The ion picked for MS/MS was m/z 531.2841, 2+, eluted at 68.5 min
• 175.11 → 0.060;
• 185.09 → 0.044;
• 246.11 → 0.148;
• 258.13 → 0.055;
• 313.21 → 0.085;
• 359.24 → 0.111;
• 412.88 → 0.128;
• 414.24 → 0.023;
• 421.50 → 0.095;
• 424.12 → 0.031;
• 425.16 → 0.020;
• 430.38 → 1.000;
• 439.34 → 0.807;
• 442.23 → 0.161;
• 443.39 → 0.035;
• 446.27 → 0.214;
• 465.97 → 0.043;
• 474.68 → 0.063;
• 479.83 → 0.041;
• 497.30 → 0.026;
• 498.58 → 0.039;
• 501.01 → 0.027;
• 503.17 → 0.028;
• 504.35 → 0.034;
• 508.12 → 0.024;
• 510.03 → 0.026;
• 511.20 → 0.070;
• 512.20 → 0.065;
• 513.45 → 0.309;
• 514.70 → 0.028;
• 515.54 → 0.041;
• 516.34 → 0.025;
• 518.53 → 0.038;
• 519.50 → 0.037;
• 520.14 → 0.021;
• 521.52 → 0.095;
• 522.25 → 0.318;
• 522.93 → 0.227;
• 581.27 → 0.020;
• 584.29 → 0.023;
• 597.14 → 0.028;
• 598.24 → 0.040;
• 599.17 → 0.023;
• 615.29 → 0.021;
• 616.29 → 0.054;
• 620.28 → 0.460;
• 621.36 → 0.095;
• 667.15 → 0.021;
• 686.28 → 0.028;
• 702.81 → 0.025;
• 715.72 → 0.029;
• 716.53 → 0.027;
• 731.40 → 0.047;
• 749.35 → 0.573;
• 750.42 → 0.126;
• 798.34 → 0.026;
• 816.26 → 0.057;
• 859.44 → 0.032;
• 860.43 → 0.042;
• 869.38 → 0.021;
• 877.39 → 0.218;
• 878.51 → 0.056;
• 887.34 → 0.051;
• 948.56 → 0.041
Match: LAQESSSLAR 99%
Chemical formula: C43H76N14O17
Calculated monoisotopic mass: 1060.5513 Da
Mass error: +2.2 ppm
Protein match: Histone H2B.3, variant 3 (KIW84_064704, A0A9D4WDF0)
Residues: 84-93
Taxon: Pisum sativum
Residues the ladder does not order: none
Fragment matches: 430.38 [y8-H2O 2+], 439.34 [y8 2+], 749.35 [y7], 620.28 [y6], 522.25 [p-H2O 2+], 877.39 [y8], 446.27 [y4], 442.23 [b4], 246.11 [y2], 750.42 [y7 13C], 359.24 [y3], 621.36 [y6 13C], 313.21 [b3], 511.20 [b5-H2O], 474.68 [y9 2+], 175.11 [y1], 878.51 [y8 13C], 616.29 [b6], 887.34 [b9], 731.40 [y7-H2O], 185.09 [b2], 860.43 [y8-NH3], 948.56 [y9], 598.24 [b6-H2O], 443.39 [b4 13C], 424.12 [b4-H2O], 686.28 [b7-NH3], 798.34 [b8-H2O], 414.24 [a4], 869.38 [b9-H2O]

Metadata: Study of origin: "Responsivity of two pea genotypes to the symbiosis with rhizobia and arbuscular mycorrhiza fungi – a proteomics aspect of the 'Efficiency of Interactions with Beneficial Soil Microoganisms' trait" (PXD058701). Sample: Lathyrus oleraceus. Roots ground frozen, phenol extraction with methanol/ammonium acetate precipitation, TCEP/iodoacetamide, trypsin digestion, C18 stage-tip cleanup; label-free nanoLC (PepMap C18) DDA on LTQ-Orbitrap XL. The sample: strain: k-8274 (cv. Vendevil, highly responsive); material: root; treatment: Rhizobium leguminosarum bv. viciae RCAM 1026 + arbuscular mycorrhizal fungi; time: 4 weeks growth; medium: non-sterile soil. The protease used was trypsin. Fragmentation mode: CID. Fragments were measured at unit resolution, so match them within 0.5 m/z.